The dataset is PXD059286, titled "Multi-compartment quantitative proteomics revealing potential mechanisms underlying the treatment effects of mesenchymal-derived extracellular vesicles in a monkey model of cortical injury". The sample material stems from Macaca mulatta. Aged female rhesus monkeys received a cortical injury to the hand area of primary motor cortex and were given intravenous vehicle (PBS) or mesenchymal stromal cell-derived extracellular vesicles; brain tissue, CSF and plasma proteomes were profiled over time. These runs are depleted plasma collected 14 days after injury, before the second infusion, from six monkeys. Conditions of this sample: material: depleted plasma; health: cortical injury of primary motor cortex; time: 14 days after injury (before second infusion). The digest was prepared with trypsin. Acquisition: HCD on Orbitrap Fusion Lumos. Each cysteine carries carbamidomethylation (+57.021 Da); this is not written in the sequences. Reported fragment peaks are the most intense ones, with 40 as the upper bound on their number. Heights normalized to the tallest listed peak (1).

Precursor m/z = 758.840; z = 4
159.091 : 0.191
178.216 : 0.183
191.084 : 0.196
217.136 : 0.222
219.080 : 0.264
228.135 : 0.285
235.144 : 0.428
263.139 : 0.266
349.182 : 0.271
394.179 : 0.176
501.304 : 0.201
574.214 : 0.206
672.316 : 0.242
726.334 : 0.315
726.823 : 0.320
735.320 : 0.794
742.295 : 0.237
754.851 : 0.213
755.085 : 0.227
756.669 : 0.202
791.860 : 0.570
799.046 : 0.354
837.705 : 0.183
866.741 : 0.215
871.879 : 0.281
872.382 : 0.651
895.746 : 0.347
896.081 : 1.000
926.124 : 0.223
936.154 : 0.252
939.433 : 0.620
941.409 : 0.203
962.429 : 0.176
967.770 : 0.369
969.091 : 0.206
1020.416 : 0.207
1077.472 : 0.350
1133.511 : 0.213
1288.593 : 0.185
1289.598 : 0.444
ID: MSESGFKLLCHCLGFGSGHFRCDSSR
Match confidence: 90%
Other possibilities: none close
Modified residues: only the fixed ones
Matched intensity: 38%
Cleavages seen: 10 of 25
Neutral mass: 3031.331 Da
Order not shown by the fragments: G5-K7, C10-H11, G14-D23, S24-R26
Peak annotations: 191.08 [a2], 219.08 [b2], 349.18 [y3], 735.32 [y13++], 791.86 [y14++], 866.74 [y22+++], 871.88 [y15++], 895.75 [y23+++], 896.08 [y23+++ 13C], 967.77 [y25+++], 1020.42 [y17++], 1133.51 [y19++]